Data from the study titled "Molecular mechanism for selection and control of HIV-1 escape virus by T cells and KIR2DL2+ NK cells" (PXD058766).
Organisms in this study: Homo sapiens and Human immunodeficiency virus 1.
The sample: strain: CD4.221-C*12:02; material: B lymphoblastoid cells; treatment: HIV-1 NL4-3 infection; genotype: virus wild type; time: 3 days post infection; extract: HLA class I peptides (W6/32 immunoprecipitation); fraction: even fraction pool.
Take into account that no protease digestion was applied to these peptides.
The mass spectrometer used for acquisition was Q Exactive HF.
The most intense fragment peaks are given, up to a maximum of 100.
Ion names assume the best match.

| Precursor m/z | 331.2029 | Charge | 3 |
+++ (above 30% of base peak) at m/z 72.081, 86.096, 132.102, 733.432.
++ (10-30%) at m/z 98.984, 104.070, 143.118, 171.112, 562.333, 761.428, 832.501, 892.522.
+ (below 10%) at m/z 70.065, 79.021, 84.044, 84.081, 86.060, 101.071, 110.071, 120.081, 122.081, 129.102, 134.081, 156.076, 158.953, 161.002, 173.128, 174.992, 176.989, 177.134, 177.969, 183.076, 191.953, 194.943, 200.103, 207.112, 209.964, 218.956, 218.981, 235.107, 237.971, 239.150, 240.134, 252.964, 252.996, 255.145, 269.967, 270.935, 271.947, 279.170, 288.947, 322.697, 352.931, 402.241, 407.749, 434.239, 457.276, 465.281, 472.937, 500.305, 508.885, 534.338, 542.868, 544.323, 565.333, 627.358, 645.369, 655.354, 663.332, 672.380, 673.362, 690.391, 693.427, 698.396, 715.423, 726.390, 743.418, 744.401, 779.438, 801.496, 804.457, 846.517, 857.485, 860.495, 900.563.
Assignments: y1 +L at 132.102; y2 +F at 279.170; y5 +KAS at 565.333; y6 +K at 693.427; y8 +AQ at 892.522; b2 +VA at 171.112; b8 at 860.495; y7-NH3 at 804.457; y7-H2O^2 at 402.241; a2 at 143.118; a8 at 832.501; internal AQ at 200.103; internal SF-CO at 207.112; internal SF at 235.107; internal KASF at 434.239; Imm-V at 72.081; Imm-Q-NH3 at 84.044; Imm-K-NH3 at 84.081; Imm-L/I at 86.096; Imm-Q at 101.071; Imm-F at 120.081
Suggested sequence: VAQKKASFL
Reliability: confident, 99%
Other possibilities: none in contention
Elemental formula: C46H78N12O12 | Precursor mass error: +0.7 ppm | Intensity explained: 54% | Protein match: Large ribosomal subunit protein uL18 (RPL5, P46777) | Taxon: Homo sapiens | Residues the ladder does not order: K5-S7